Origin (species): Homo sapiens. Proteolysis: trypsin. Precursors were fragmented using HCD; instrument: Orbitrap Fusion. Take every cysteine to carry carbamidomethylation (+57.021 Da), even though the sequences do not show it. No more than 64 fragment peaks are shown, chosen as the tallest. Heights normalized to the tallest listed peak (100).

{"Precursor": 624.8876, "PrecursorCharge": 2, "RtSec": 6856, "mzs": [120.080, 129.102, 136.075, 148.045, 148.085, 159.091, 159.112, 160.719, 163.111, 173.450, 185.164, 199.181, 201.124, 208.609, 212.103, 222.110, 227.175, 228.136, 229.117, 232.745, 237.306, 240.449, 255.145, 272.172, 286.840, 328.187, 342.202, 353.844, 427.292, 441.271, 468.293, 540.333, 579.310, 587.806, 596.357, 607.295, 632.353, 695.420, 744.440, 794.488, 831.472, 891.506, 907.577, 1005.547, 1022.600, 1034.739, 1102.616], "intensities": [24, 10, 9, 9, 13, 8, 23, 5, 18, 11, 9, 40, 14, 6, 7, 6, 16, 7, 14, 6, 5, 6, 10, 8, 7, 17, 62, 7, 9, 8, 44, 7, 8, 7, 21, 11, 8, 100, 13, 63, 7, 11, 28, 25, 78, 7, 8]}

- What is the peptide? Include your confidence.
  LLDLVVQPVPR [0.99]

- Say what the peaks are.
  695.42	y6
1022.60	y9
794.49	y7
342.20	b3
468.29	y4
199.18	a2
907.58	y8
596.36	y5
328.19	int. DLV
227.18	b2
229.12	int. LD
201.12	int. LD-CO
255.15	y2-NH3
272.17	y2
441.27	int. LDLV
228.14	int. VQ

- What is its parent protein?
  Protein ELYS (AHCTF1, Q8WYP5), residues 1117 to 1127.